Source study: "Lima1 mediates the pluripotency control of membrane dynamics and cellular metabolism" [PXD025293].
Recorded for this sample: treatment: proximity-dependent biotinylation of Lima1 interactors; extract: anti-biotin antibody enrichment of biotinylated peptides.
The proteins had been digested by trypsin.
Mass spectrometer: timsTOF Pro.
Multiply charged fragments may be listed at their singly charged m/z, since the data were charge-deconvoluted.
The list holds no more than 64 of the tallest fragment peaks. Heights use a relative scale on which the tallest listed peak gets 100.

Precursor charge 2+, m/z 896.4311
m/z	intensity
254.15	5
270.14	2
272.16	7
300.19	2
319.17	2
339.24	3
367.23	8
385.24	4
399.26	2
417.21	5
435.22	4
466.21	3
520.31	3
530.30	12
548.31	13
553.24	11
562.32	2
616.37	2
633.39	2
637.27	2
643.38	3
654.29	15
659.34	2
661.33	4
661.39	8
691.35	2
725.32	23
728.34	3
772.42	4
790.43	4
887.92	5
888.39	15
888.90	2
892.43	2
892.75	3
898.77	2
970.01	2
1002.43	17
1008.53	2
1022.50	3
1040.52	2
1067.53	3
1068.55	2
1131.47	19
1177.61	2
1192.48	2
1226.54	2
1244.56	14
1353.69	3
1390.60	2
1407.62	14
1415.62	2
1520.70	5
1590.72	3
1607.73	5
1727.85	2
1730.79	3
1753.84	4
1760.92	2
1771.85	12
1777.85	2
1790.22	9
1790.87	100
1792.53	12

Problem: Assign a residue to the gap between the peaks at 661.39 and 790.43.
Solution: The interval measures 129.04 and matches glutamate (E), residue mass 129.04.

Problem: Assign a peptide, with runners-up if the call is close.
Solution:
* ALSIYLENYATSM(+15.99)GSR: 99%

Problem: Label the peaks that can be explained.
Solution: y7 (725.32), y10 (1131.47), y9 (1002.43), y8 (888.39), y6 (654.29), y12 (1407.62), y11 (1244.56), b5 (548.31), b5-H2O (530.30), y5 (553.24), b6 (661.39), b4-H2O (367.23), b3 (272.16), y14 (1607.73), precursor-NH3++ (887.92), b3-H2O (254.15), y13 (1520.70), b7-H2O (772.42), b7 (790.43), y7-CH4SO (661.33), b4 (385.24), a5 (520.31), b6-H2O (643.38), y14-NH3 (1590.72), b9 (1067.53), y4 (466.21), y12-NH3 (1390.60), y3 (319.17), y11-H2O (1226.54)